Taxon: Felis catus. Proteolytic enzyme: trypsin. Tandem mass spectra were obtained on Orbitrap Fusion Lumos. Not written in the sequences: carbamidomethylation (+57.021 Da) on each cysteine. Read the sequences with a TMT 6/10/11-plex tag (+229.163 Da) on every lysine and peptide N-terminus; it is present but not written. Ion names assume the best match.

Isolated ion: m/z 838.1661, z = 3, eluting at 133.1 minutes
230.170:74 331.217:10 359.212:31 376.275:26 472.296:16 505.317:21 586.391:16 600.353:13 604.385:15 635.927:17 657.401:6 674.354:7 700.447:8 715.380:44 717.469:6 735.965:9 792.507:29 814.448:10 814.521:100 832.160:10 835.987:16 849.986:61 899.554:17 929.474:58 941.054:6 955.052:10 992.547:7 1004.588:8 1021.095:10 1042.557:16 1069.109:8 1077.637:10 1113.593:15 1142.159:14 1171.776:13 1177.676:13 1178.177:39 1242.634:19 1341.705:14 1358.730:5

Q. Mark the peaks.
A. 814.521 y5, 230.170 whole tag, 849.986 b11++, 929.474 b6, 715.380 b4, 359.212 b1, 792.507 y10++, 376.275 y1, 505.317 y2, 1242.634 b9, 635.927 y7++, 899.554 y12++, 1042.557 b7, 586.391 y6++, 472.296 b2, 604.385 y3, 1113.593 b8, 1341.705 b10, 600.353 b3, 1171.776 y6, 331.217 a1, 832.160 parent-H2O+++, 955.052 b13++, 1077.637 y15++, 814.448 b5, 1021.095 y14++, 735.965 y9++, 1069.109 b15++, 1004.588 b14++, 700.447 y8++, 717.469 y4

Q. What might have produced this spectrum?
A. ELQDVDLAEVKPLVEK, 0.99

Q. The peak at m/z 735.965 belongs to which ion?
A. The peak at m/z 735.965 is assigned to y9++, which represents the last 9 residues (AEVKPLVEK), charge 2+.

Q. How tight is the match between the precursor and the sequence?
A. The m/z calculates to 838.1662, so the error is -0.1 ppm.